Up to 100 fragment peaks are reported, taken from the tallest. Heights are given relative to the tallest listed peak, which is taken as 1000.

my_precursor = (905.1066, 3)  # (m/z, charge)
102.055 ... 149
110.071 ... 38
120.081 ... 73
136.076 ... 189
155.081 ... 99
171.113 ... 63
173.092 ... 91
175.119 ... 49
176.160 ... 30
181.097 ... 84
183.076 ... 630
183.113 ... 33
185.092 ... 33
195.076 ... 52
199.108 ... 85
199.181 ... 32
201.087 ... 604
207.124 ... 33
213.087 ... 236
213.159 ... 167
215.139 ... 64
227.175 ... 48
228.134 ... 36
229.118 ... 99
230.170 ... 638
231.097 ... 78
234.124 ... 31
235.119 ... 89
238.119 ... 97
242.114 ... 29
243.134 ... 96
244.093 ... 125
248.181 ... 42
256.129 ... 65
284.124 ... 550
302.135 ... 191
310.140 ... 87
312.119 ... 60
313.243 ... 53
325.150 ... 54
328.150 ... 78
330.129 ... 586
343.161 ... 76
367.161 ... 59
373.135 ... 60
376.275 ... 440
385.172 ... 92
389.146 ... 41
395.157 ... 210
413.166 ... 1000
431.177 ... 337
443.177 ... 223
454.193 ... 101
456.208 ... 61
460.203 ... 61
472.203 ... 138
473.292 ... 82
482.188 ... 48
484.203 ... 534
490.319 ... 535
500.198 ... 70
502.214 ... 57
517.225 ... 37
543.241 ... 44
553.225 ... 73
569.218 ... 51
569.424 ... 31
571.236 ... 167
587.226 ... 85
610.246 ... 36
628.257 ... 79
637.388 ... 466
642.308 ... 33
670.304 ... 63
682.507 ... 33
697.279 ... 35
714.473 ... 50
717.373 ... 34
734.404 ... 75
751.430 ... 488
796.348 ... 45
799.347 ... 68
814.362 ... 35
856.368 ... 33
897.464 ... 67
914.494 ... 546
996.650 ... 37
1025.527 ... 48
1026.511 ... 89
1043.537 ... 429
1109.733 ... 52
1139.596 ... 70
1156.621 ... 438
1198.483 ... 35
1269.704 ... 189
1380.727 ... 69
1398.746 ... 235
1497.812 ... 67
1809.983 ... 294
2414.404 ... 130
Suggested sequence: (ac)-SAETASGPTEDQVEILEYNFNK(tmt) (almost certain, 99%)
Mods: acetylation on the N-terminus and a TMT 6/10/11-plex tag on K22 | Elemental formula: C115[13C]4H182N27[15N]O44 | Monoisotopic mass: 2712.2969 Da | Precursor mass error: +0.4 ppm | Share of listed intensity explained: 79% | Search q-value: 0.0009 | Protein match: Homeodomain-only protein (HOPX, Q9BPY8) | Location: 2-23 | Taxon: Homo sapiens | Observed mass: 2712.298 Da | Stretches of unproven order: S1-A2, S6-Q12
Peak assignments:
- a1, 102.055
- immonium F, 120.081
- immonium Y, 136.076
- internal GP, 155.081
- internal PT-28, 171.113
- a2, 173.092
- internal PT-18, 181.097
- b2-18, 183.076
- internal PT, 199.108
- internal IL-28, 199.181
- b2, 201.087
- internal ET-18, 213.087
- internal EI-28, 215.139
- internal IL, 227.175
- internal QV, 228.134
- internal VE, 229.118
- intact tag, 230.170
- internal ET, 231.097
- internal GPT-18, 238.119
- internal SGP, 242.114
- internal EI, 243.134
- internal DQ, 244.093
- internal GPT, 256.129
- a3, 302.135
- internal PTE-18, 310.140
- b3-18, 312.119
- internal PTE, 328.150
- b3, 330.129
- internal DQV, 343.161
- internal EDQ, 373.135
- y1, 376.275
- internal GPTE, 385.172
- b4-18, 413.166
- b4, 431.177
- internal PTED, 443.177
- internal EDQV, 472.203
- y2-17, 473.292
- b5-18, 484.203
- y2, 490.319
- b5, 502.214
- b6-18, 571.236
- b7-18, 628.257
- y3, 637.388
- internal PTEDQV, 670.304
- y4-17, 734.404
- y4, 751.430
- y5-17, 897.464
- y5, 914.494
- y6-18, 1025.527
- y6-17, 1026.511
- y6, 1043.537
- y7-17, 1139.596
- y7, 1156.621
- b12-18, 1198.483
- y8, 1269.704
- y9-18, 1380.727
- y9, 1398.746
- y10, 1497.812

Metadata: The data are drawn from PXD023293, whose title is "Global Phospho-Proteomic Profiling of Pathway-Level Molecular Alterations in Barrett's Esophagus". Sample from Homo sapiens. Sample conditions: material: esophageal biopsy; multiplexed: Barrett's esophagus, paired adjacent normal and non-Barrett's control biopsies. Digestion protease: trypsin. The mass spectrometer used for acquisition was Q Exactive HF-X. Charge deconvolution was applied to those fragments whose charge was readable.